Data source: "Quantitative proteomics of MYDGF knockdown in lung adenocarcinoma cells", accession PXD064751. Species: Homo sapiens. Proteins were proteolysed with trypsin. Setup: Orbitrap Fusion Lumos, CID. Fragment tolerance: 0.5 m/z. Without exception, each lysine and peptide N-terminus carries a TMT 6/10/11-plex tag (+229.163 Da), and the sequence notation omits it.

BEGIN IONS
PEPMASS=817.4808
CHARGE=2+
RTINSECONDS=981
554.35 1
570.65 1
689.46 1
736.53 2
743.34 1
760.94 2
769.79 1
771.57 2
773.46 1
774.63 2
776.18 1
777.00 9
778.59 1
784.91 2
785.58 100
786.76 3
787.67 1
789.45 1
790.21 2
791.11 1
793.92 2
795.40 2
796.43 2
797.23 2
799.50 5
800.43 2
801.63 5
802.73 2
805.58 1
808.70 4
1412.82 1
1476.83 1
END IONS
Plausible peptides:
  AENQVLAM[Oxidation]RK (0.60)
  none of these (0.40)
Precursor neutral mass: 1632.947 Da
Peak identities: 808.70: precursor-H2O²⁺